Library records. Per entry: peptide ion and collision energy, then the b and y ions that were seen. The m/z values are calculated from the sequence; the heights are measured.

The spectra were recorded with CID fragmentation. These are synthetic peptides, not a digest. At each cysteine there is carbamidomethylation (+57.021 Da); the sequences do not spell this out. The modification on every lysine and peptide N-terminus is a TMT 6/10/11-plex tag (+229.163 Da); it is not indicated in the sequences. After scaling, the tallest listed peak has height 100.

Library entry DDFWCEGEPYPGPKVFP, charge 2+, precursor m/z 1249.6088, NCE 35
460.224 | 13 <b2>
607.292 | 6 <b3>
680.379 | 3 <y10²⁺>
708.890 | 10 <y11²⁺>
793.372 | 10 <b4>
816.518 | 8 <y5>
873.540 | 5 <y6>
946.466 | 1 <y14²⁺>
953.402 | 9 <b5>
970.592 | 52 <y7>
1069.009 | 42 <b14²⁺>
1082.445 | 21 <b6>
1118.543 | 35 <b15²⁺>
1133.656 | 5 <y8>
1139.467 | 14 <b7>
1192.077 | 100 <b16²⁺>
1230.708 | 27 <y9>
1268.509 | 50 <b8>
1359.751 | 2 <y10>
1365.562 | 4 <b9>
1416.772 | 11 <y11>
1528.625 | 38 <b10>
1545.815 | 3 <y12>
1625.678 | 1 <b11>
1682.699 | 5 <b12>
1705.846 | 5 <y13>
1891.925 | 3 <y14>

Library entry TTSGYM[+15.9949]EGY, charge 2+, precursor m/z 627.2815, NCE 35
182.081 | 12 <y1>
239.103 | 29 <y2>
331.218 | 8 <b1>
368.145 | 25 <y3>
432.266 | 21 <b2>
515.181 | 46 <y4>
519.298 | 25 <b3>
576.319 | 12 <b4>
678.244 | 8 <y5>
735.265 | 8 <y6>
739.382 | 63 <b5>
822.297 | 12 <y7>
886.418 | 100 <b6>
923.345 | 4 <y8>
1015.460 | 75 <b7>
1072.482 | 71 <b8>

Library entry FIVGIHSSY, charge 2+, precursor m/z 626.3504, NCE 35
182.081 | 1 <y1>
247.106 | 1 <y4²⁺>
269.113 | 1 <y2>
332.158 | 2 <y6²⁺>
356.145 | 3 <y3>
377.239 | 3 <b1>
448.781 | 76 <b6²⁺>
490.323 | 6 <b2>
492.297 | 100 <b7²⁺>
493.204 | 36 <y4>
535.813 | 57 <b8²⁺>
589.391 | 11 <b3>
606.288 | 3 <y5>
646.413 | 18 <b4>
663.310 | 7 <y6>
759.497 | 93 <b5>
762.378 | 3 <y7>
875.462 | 2 <y8>
896.556 | 16 <b6>
1070.620 | 1 <b8>

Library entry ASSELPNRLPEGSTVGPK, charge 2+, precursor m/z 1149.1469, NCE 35
376.276 | 17 <y1>
388.239 | 5 <b2>
473.328 | 36 <y2>
475.271 | 9 <b3>
530.350 | 79 <y3>
604.314 | 61 <b4>
629.418 | 21 <y4>
685.404 | 3 <y11²⁺>
712.391 | 7 <b11²⁺>
717.398 | 51 <b5>
730.466 | 15 <y5>
784.418 | 3 <b13²⁺>
790.952 | 21 <y13²⁺>
814.451 | 2 <b6>
817.498 | 9 <y6>
834.941 | 9 <b14²⁺>
847.494 | 81 <y14²⁺>
874.520 | 82 <y7>
884.476 | 8 <b15²⁺>
912.015 | 2 <y15²⁺>
912.986 | 16 <b16²⁺>
928.494 | 6 <b7>
955.531 | 9 <y16²⁺>
961.513 | 11 <b17²⁺>
999.047 | 12 <y17²⁺>
1003.562 | 5 <y8>
1084.595 | 31 <b8>
1100.615 | 77 <y9>
1197.679 | 34 <b9>
1213.699 | 19 <y10>
1294.732 | 3 <b10>
1369.800 | 9 <y11>
1423.774 | 100 <b11>
1480.796 | 7 <b12>
1483.843 | 6 <y12>
1567.828 | 10 <b13>
1580.896 | 68 <y13>
1668.875 | 12 <b14>
1693.980 | 23 <y14>
1767.944 | 69 <b15>
1823.022 | 4 <y15>
1824.965 | 32 <b16>
1910.054 | 5 <y16>
1922.018 | 5 <b17>
1997.086 | 9 <y17>

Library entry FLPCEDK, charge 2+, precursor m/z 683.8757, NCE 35
376.276 | 42 <y1>
377.239 | 41 <b1>
439.218 | 3 <y5²⁺>
490.323 | 57 <b2>
491.303 | 11 <y2>
495.760 | 2 <y6²⁺>
620.345 | 4 <y3>
747.406 | 2 <b4>
780.376 | 5 <y4>
876.449 | 14 <b5>
877.429 | 100 <y5>
990.513 | 24 <y6>
991.476 | 38 <b6>